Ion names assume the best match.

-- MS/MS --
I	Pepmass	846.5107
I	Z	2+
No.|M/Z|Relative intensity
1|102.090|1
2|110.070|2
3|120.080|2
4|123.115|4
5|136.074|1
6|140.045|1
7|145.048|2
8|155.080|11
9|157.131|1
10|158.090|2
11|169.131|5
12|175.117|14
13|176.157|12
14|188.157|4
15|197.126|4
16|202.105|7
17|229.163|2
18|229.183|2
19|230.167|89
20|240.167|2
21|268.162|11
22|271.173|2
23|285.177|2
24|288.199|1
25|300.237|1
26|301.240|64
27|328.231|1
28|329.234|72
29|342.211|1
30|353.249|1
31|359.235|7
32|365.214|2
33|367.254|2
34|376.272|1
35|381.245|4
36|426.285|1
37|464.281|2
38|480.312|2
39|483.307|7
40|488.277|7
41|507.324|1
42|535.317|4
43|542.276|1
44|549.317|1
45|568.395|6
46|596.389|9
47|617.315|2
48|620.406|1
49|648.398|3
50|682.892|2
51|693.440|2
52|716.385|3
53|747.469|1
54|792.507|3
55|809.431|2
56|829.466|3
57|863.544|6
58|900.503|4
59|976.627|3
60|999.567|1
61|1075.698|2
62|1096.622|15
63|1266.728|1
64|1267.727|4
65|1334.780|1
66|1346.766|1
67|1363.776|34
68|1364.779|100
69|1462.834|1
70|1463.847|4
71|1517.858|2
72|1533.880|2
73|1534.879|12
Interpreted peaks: y1 +R (175.117); y2 +I (288.199); y3 +A (359.235); y4 +E (488.277); y5 +E (617.315); y6 +V (716.385); y7 +I (829.466); y8 +A (900.503); y9 +V (999.567); y10 +P (1096.622); y12 +GL (1266.728); y13 +P (1363.776); b1 +[TMT6plex]-V (329.234); b2 +P (426.285); b3 +G (483.307); b4 +L (596.389); b5 +P (693.440); b6 +V (792.507); b7 +A (863.544); b8 +I (976.627); b9 +V (1075.698); y1-NH3 (158.090); y2-NH3 (271.173); y3-NH3 (342.211); a1 (301.240); a4 (568.395); PG internal (155.080); PV-CO internal (169.131); PV internal (197.126); PGL internal (268.162); PGLP internal (365.214); LPVA internal (381.245); PGLPV internal (464.281); PVAIV internal (480.312); PGLPVA internal (535.317); intact tag (230.167)
Candidate peptides: {"[TMT6plex]-VPGLPVAIVEEAIR": "99%"}
Modified residues: a TMT 6/10/11-plex tag on the N-terminus; Theoretical neutral mass: 1691.0184 Da; Explained intensity: 68%; Bonds covered: 13 of 13; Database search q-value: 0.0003; From protein: polyribonucleotide nucleotidyltransferase (NEMVEDRAFT_v1g30443, A7RP27); Species: Nematostella vectensis

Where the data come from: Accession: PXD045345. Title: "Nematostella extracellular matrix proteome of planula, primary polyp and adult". Organism of origin: Nematostella vectensis. Recorded for this sample: material: decellularized mesoglea (extracellular matrix). The sample was digested using trypsin. Spectra were acquired on Q Exactive.